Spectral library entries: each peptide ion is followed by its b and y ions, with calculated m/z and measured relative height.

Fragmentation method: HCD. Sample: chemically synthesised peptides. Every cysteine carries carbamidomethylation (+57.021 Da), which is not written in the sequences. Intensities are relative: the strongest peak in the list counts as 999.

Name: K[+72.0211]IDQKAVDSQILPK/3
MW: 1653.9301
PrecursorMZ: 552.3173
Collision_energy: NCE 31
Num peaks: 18
147.1128 679 y1
244.1656 999 y2
299.6998 32 y5^2
343.1976 482 b5^2
357.2496 154 y3
428.2504 82 b7^2
470.3337 119 y4
529.2798 285 b9^2
557.2930 188 b4
598.3923 58 y5
685.3879 577 b5
706.3932 11 b12^2
756.4250 434 b6
800.4512 539 y7
855.4935 38 b7
899.5197 170 y8
970.5568 92 y9
1185.6110 53 b10

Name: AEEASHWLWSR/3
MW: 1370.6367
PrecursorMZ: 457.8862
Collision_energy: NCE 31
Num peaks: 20
175.1190 814 y1
201.0870 937 b2
262.1510 271 y2
330.1296 56 b3
374.2005 29 y5^2
401.1667 20 b4
442.7299 657 y6^2
448.2303 773 y3
486.2459 311 y7^2
521.7645 318 y8^2
561.3143 753 y4
586.2858 620 y9^2
599.2698 9 b10^2
625.2576 22 b6
650.8071 234 y10^2
747.3937 999 y5
811.3369 6 b7
884.4526 159 y6
971.4846 118 y7
1042.5217 22 y8

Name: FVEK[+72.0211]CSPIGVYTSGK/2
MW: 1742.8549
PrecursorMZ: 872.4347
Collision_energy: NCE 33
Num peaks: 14
147.1128 407 y1
204.1343 313 y2
247.1441 847 b2
291.1663 567 y3
376.1867 186 b3
392.2140 643 y4
555.2773 999 y5
576.3028 132 b4
584.7870 420 y11^2
654.3457 170 y6
711.3672 794 y7
921.5040 729 y9
1008.5360 518 y10
1189.5922 380 b10

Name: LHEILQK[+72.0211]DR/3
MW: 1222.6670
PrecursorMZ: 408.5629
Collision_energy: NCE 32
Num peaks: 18
145.5766 14 y2^2
175.1190 440 y1
245.6346 88 y3^2
247.1421 14 b4^2
251.1503 373 b2
290.1459 336 y2
303.6841 2 b5^2
309.6639 56 y4^2
366.2060 7 y5^2
380.1928 783 b3
490.2620 999 y3
493.2769 790 b4
555.7988 11 y8^2
606.3610 224 b5
618.3206 401 y4
731.4046 24 y5
734.4196 52 b6
844.4887 2 y6

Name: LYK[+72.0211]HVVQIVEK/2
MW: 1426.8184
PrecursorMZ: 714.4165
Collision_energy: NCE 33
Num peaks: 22
147.1128 999 y1
276.1554 533 y2
277.1547 212 b2
375.2238 656 y3
470.7662 318 b7^2
476.2847 238 y8^2
477.2708 506 b3
488.3079 206 y4
576.3428 559 y9^2
576.8424 240 b9^2
614.3297 278 b4
616.3665 132 y5
657.8745 298 y10^2
713.3981 288 b5
715.4349 625 y6
812.4665 260 b6
814.5033 542 y7
940.5251 571 b7
951.5622 951 y8
1053.6091 304 b8
1151.6783 391 y9
1152.6776 278 b9

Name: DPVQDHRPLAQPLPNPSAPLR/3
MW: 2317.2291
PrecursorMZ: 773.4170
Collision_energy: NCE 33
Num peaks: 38
175.1190 90 y1
213.0870 101 b2
312.1554 82 b3
320.6925 43 y6^2
424.7041 10 b7^2
426.2403 101 y8^2
440.2140 51 b4
456.2929 17 y4
473.2305 8 b8^2
482.7823 8 y9^2
529.7725 21 b9^2
531.3087 13 y10^2
543.3250 32 y5
555.2409 28 b5
565.2911 47 b10^2
629.3204 297 b11^2
640.3777 278 y6
677.8467 93 b12^2
734.3888 110 b13^2
754.4206 76 y7
813.9756 33 y15^2
839.9366 14 b15^2
848.4009 41 b7
851.4734 999 y8
882.5050 265 y16^2
940.0185 107 y17^2
964.5574 57 y9
1004.0478 201 y18^2
1053.5820 78 y19^2
1058.5377 13 b9
1061.6102 280 y10
1072.5660 21 b20^2
1129.5748 42 b10
1189.6688 56 y11
1257.6334 102 b11
1260.7059 16 y12
1467.7703 47 b13
1470.8428 25 y14

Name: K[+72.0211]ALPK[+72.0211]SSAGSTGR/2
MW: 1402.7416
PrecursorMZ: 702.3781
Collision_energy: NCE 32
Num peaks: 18
175.1190 136 y1
232.1404 54 y2
272.1605 574 b2
333.1881 11 y3
385.2445 754 b3
461.7331 26 y9^2
477.2416 80 y5
510.2594 539 y10^2
548.2787 116 y6
566.8015 186 y11^2
615.3223 7 b12^2
635.3107 61 y7
682.4134 38 b5
722.3428 130 y8
922.4589 110 y9
1019.5116 999 y10
1132.5957 182 y11
1203.6328 38 y12

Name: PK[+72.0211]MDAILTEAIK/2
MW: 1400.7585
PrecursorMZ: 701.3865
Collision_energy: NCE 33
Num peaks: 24
147.1128 669 y1
260.1969 176 y2
298.1761 999 b2
331.2340 229 y3
421.2280 103 b7^2
429.2166 225 b3
460.2766 132 y4
471.7519 97 b8^2
536.2732 38 b9^2
544.2435 218 b4
561.3243 192 y5
615.2807 290 b5
652.8602 55 y11^2
674.4083 234 y6
728.3647 376 b6
787.4924 124 y7
841.4488 222 b7
858.5295 176 y8
942.4965 53 b8
973.5565 414 y9
1071.5391 31 b9
1104.5969 829 y10
1142.5762 73 b10
1304.7130 280 y11

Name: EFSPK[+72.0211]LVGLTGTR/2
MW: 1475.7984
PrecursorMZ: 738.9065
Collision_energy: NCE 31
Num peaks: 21
175.1190 826 y1
276.1666 18 y2
277.1183 190 b2
333.1881 106 y3
364.1503 69 b3
387.7053 13 b6^2
434.2358 188 y4
508.8086 47 y9^2
547.3198 136 y5
557.3350 999 y10^2
600.8510 147 y11^2
604.3413 767 y6
703.4097 530 y7
774.4033 65 b6
816.4938 440 y8
930.4931 6 b8
1016.6099 127 y9
1043.5771 5 b9
1113.6626 446 y10
1200.6947 144 y11
1201.6464 1 b11